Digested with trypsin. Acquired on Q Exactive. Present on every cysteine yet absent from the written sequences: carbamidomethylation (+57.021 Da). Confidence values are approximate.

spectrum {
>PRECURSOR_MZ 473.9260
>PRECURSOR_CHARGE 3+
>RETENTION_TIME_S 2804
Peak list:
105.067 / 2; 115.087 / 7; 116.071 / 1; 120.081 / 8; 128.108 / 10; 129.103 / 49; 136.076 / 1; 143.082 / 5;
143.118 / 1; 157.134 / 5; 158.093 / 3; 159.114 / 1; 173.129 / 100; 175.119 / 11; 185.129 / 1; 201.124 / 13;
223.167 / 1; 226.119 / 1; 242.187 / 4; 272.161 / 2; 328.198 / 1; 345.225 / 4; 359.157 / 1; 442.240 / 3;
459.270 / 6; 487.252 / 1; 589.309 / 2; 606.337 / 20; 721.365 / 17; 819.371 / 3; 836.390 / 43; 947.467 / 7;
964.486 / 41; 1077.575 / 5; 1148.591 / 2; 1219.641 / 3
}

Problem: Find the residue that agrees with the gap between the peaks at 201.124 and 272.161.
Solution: The spacing of 71.037 matches alanine (A), whose residue mass is 71.037.

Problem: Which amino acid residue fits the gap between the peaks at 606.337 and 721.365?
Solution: Subtraction gives 115.028, which matches the residue mass of aspartate (D) (115.027).

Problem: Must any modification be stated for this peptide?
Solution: No modification to report.

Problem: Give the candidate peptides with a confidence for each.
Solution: SIAALKDDFNGLR
Conf.: 99%
Close rivals: n/a

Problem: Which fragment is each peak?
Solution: 115.09 (internal AA-CO); 120.08 (imm F); 143.08 (internal AA); 157.13 (internal IA-CO); 158.09 (y1-NH3); 173.13 (a2); 175.12 (y1); 185.13 (internal IA); 201.12 (b2); 242.19 (internal LK); 272.16 (b3); 328.20 (y3-NH3); 345.23 (y3); 359.16 (internal KDD); 442.24 (y4-NH3); 459.27 (y4); 589.31 (y5-NH3); 606.34 (y5); 721.37 (y6); 819.37 (y7-NH3); 836.39 (y7); 947.47 (y8-NH3); 964.49 (y8); 1077.58 (y9); 1219.64 (y11)